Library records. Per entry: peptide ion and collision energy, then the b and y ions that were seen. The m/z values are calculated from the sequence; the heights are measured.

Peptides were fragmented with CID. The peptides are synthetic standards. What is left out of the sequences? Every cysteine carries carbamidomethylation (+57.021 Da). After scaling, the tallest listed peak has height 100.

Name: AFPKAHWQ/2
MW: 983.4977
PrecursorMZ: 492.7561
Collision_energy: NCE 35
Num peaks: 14
147.076 3 y1
219.113 4 b2
316.166 2 b3
333.156 6 y2
383.703 100 y6^2+
419.722 4 b7^2+
444.261 3 b4
457.238 6 y7^2+
470.215 4 y3
541.252 2 y4
652.357 10 b6
669.347 2 y5
766.399 26 y6
838.436 7 b7

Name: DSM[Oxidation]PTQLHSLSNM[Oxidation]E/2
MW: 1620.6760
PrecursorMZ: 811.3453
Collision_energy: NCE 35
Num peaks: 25
295.096 17 y2
350.102 16 b3
409.139 14 y3
496.171 28 y4
548.202 4 b5
607.280 1 b11^2+
609.255 6 y5
636.798 37 y11^2+
664.301 10 b12^2+
676.261 9 b6
696.287 17 y6
710.316 33 y12^2+
737.819 56 b13^2+
753.832 23 y13^2+
789.345 19 b7
833.346 31 y7
926.404 16 b8
946.430 31 y8
1013.436 7 b9
1074.488 14 y9
1126.520 69 b10
1175.536 3 y10
1213.552 25 b11
1272.589 100 y11
1327.595 22 b12

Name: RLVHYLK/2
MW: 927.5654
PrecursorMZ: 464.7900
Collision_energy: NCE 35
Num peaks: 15
147.113 11 y1
253.664 9 b4^2+
260.197 16 y2
270.192 1 b2
335.195 75 b5^2+
369.261 10 b3
386.739 2 y6^2+
391.737 25 b6^2+
423.260 18 y3
506.320 50 b4
560.319 5 y4
659.388 2 y5
669.383 53 b5
772.472 4 y6
782.467 100 b6

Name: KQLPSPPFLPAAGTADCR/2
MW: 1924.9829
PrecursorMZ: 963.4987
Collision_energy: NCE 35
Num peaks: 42
335.150 41 y2
370.245 13 b3
450.177 4 y3
459.709 2 y9^2+
467.298 3 b4
521.214 2 y4
554.330 14 b5
622.261 3 y5
624.361 2 b12^2+
638.311 2 y12^2+
651.382 3 b6
652.872 3 b13^2+
679.283 11 y6
686.838 73 y13^2+
703.396 2 b14^2+
730.354 3 y14^2+
738.914 3 b15^2+
750.320 10 y7
778.880 18 y15^2+
796.428 4 b16^2+
821.357 4 y8
835.422 35 y16^2+
876.443 4 b17^2+
895.504 11 b8
899.451 27 y17^2+
918.410 94 y9
1008.588 28 b9
1031.494 16 y10
1105.641 2 b10
1176.678 6 b11
1178.562 7 y11
1247.715 9 b12
1275.615 15 y12
1304.736 4 b13
1372.668 75 y13
1405.784 3 b14
1459.700 10 y14
1476.821 2 b15
1556.753 100 y15
1591.848 49 b16
1669.837 13 y16
1751.879 2 b17

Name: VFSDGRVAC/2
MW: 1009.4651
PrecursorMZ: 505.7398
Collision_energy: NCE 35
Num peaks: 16
179.048 8 y1
247.144 27 b2
250.086 3 y2
334.176 7 b3
349.154 1 y3
382.671 8 y7^2+
416.719 9 b8^2+
449.203 5 b4
456.206 6 y8^2+
562.277 6 y5
662.326 2 b6
677.304 12 y6
761.394 5 b7
764.336 100 y7
832.431 15 b8
911.404 4 y8

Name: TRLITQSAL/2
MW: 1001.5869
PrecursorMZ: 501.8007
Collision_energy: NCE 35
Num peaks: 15
203.139 4 y2
258.156 2 b2
290.171 6 y3
371.240 9 b3
400.735 6 b7^2+
418.230 30 y4
436.253 100 b8^2+
484.324 41 b4
519.277 18 y5
585.372 6 b5
632.361 1 y6
713.430 15 b6
745.445 4 y7
800.462 10 b7
871.500 28 b8